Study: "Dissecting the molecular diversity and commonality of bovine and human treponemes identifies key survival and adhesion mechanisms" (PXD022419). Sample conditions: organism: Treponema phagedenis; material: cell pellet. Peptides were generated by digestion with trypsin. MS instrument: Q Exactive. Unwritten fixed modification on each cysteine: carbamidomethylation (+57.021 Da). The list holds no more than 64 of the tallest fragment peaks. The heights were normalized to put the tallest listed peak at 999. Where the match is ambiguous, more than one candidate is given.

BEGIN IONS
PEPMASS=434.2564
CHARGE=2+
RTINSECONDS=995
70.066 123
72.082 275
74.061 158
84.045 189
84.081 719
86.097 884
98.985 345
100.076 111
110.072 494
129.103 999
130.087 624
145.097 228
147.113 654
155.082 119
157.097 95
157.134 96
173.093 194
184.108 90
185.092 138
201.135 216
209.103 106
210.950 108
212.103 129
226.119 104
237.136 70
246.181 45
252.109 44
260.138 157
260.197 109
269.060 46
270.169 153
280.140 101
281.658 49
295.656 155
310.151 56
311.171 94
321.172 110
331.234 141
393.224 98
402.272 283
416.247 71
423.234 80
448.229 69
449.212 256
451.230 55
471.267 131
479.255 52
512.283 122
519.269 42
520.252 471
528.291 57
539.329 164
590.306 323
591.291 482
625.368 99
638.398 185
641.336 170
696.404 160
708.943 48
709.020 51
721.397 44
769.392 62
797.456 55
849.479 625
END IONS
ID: QTVHAALK - 99%
Molecular formula: C38H66N12O11
From protein: Phosphoenolpyruvate-protein phosphotransferase (ptsI, A0A0B7GSZ7)
Residues: 489-496
Order taken from the database: Q1-T2
Assigned peaks:
  147.113 y1
  260.197 y2
  331.234 y3
  402.272 y4
  539.329 y5
  270.169 y5++
  638.398 y6
  721.397 b7
  129.103 y1-H2O
  130.087 y1-NH3
  212.103 b2-H2O
  311.171 b3-H2O
  448.229 b4-H2O
  449.212 b4-NH3
  519.269 b5-H2O
  520.252 b5-NH3
  260.138 b5-H2O++
  590.306 b6-H2O
  591.291 b6-NH3
  295.656 b6-H2O++
  209.103 HA internal
  237.136 VH internal
  280.140 HAA internal
  393.224 HAAL internal
  72.082 Imm-V
  74.061 Imm-T
  84.045 Imm-Q-NH3
  84.081 Imm-K-NH3
  86.097 Imm-L/I
  110.072 Imm-H
Probably co-isolated: ATAIEHVK, charge 2, m/z 434.75; its peaks: b2 173.093, y2 246.181, y4 512.283, y5 625.368, y6 696.404, y7 797.456